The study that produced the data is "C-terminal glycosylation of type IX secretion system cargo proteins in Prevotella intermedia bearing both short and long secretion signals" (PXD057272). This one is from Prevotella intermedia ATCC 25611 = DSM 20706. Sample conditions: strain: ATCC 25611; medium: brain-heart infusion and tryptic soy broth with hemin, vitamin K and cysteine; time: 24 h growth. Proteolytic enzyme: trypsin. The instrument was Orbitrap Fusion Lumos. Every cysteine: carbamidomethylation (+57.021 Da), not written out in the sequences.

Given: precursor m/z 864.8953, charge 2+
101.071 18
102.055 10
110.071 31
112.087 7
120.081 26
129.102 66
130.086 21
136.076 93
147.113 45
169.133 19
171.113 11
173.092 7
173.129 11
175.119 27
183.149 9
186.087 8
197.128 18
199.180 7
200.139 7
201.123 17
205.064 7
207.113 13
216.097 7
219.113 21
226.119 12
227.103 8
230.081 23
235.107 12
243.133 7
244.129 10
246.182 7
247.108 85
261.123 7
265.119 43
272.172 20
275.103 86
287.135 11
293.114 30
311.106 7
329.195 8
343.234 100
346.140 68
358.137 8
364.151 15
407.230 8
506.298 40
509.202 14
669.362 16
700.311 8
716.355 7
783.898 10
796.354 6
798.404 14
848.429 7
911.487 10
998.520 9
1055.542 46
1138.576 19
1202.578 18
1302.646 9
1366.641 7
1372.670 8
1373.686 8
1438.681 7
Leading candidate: [Acetyl]-SYAYM[Oxidation]GSIEYYPVK - 80%
Peak labels: 102.055 [a1] | 129.102 [y1-H2O] | 130.086 [y1-NH3] | 136.076 [immonium Y] | 147.113 [y1] | 169.133 [int. PV-CO] | 173.129 [int. SI-CO] | 197.128 [int. PV] | 201.123 [int. SI] | 205.064 [int. M[Oxidation]G] | 207.113 [int. YA-CO] | 235.107 [int. YA] | 243.133 [int. IE] | 246.182 [y2] | 261.123 [int. YP] | 265.119 [a2] | 275.103 [b2-H2O] | 293.114 [b2] | 311.106 [int. YM[Oxidation]] | 343.234 [y3] | 346.140 [b3-H2O] | 364.151 [b3] | 506.298 [y4] | 509.202 [b4-H2O] | 669.362 [y5] | 798.404 [y6] | 911.487 [y7] | 998.520 [y8] | 1055.542 [y9] | 1138.576 [y10-CH4SO] | 1202.578 [y10]